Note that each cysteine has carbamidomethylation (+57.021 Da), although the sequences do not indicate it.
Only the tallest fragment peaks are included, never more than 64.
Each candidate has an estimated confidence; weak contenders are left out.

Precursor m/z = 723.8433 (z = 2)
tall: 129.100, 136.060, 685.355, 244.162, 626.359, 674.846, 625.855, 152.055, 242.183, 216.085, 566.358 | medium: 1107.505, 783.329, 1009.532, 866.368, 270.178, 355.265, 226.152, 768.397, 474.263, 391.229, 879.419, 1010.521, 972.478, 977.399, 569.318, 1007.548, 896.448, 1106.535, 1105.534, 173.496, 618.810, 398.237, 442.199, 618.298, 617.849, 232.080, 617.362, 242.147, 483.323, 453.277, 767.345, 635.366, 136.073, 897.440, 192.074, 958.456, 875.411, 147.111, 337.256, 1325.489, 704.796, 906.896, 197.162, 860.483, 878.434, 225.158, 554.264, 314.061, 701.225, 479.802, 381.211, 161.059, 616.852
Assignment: IKLQT[+79.9663]PNT[+79.9663]FPK - confident
Modified residues: phosphorylation on T5 and phosphorylation on T8
Molecular formula: C60H101N15O22P2
Calculated mass: 1445.6721 Da
Precursor error: -0.0 ppm
Backbone bonds with an ion: 7 of 10
From protein: Nucleolar and coiled-body phosphoprotein 1 (NOLC1, Q14978)
Taxon: Homo sapiens
Observed mass: 1445.672 Da
Ion assignments:
129.10 → y1-H2O
147.11 → y1
225.16 → b2-NH3
226.15 → y2-H2O
242.18 → b2
244.16 → y2
337.26 → b3-H2O
355.27 → b3
391.23 → y3
474.26 → y4-H3PO4
483.32 → b4
554.26 → y9-H3PO4 2+
566.36 → b5-H3PO4
618.30 → y10-H3PO4 2+
618.81 → y10-H3PO4 2+ isotope
674.85 → parent-H3PO4 2+
685.36 → y6-H3PO4
783.33 → y6
866.37 → y7-H3PO4
958.46 → b8-H3PO4
1105.53 → b9-H3PO4
1106.54 → b9-H3PO4 isotope
1107.51 → y9-H3PO4

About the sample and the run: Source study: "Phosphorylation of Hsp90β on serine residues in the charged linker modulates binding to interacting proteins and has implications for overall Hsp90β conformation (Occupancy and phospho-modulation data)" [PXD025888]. The sample material stems from Homo sapiens. What were the spectra measured on? Orbitrap Fusion.